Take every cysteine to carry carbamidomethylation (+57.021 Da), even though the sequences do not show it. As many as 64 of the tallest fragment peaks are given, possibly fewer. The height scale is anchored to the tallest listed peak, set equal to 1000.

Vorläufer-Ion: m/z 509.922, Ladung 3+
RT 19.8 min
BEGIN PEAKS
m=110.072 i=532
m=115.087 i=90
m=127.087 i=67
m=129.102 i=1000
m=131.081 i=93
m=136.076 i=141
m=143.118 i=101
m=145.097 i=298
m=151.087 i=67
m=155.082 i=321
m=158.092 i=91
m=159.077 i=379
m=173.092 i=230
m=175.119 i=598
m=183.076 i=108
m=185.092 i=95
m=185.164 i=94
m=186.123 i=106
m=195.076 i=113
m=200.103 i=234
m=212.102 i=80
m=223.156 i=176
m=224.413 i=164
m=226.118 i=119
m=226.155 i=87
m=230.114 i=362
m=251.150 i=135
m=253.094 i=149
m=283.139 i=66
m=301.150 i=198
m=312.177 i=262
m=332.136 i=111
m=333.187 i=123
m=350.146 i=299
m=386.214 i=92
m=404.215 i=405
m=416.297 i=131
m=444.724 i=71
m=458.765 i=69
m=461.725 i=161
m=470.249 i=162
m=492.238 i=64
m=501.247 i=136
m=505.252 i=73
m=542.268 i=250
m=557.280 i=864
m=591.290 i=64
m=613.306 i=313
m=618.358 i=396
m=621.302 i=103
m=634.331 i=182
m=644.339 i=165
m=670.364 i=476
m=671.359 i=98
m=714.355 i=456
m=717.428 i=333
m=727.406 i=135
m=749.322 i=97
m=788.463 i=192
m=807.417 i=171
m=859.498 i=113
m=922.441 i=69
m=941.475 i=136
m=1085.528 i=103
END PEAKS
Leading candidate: ATAQAGSGGLTATEHR [99%]
Formula: C61H102N22O24
Theoretical neutral mass: 1526.7437 Da
Share of listed intensity explained: 30%
Taxon: Streptomyces peucetius
Order not shown by the fragments: A1-T2, A3-A5, G6-S7, G8-L10, T13-E14
Fragment matches: 175.119 y1+, 110.072 Imm-H, 714.355 y6+, 155.082 b2-H2O+, 613.306 y5+, 145.097 a2+, 312.177 y2+, 542.268 y4+, 173.092 b2+, 301.150 internal TAQ, 941.475 y9+, 226.118 b3-H2O+, 1085.528 y11+, 158.092 y1-NH3+, 283.139 internal TAQ-H2O

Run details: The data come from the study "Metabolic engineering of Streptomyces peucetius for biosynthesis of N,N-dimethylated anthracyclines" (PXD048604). Sampled organism(s): Streptomyces peucetius subsp. caesius. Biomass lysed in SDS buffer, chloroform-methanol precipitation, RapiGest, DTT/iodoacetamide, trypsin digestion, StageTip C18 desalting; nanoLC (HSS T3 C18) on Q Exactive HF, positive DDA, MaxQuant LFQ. The proteins were cleaved with trypsin. Fragmentation was carried out by HCD, with Q Exactive HF as the instrument.